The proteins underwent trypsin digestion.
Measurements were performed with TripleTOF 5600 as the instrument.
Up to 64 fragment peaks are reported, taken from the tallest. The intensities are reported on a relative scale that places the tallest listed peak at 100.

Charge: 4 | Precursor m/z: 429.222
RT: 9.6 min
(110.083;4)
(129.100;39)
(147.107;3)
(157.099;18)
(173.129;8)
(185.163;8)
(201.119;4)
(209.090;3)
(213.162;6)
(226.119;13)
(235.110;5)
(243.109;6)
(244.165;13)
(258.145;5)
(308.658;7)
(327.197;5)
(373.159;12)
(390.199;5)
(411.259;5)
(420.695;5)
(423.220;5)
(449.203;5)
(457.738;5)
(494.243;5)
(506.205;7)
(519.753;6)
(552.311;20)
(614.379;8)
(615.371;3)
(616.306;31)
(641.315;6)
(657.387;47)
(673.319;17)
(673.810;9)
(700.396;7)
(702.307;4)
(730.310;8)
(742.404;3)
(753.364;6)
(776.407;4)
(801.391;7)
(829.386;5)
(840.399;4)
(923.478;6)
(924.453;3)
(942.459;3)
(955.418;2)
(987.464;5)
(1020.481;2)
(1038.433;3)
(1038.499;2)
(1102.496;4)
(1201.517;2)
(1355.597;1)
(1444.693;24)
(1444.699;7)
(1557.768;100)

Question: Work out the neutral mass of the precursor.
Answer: The calculation (m/z − 1.00728) × 4 returns 1712.859 Da.

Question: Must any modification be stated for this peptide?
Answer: Yes. Modification(s): oxidation on M13.

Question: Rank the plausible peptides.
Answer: GVIVDKDFSHPQM[Oxidation]PK, 99%

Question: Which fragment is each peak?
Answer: 1557.768 [y13]; 616.306 [y5]; 1444.693 [y12]; 552.311 [y5-CH4SO]; 157.099 [b2]; 673.319 [y11^2]; 244.165 [y2]; 226.119 [int PQ]; 308.658 [y5^2]; 641.315 [y11-CH4SO^2]; 753.364 [y6]; 390.199 [y13^4]; 449.203 [y11^3]; 494.243 [y8^2]; 987.464 [y8]; 840.399 [y7]; 1102.496 [y9]; 1038.499 [y9-CH4SO]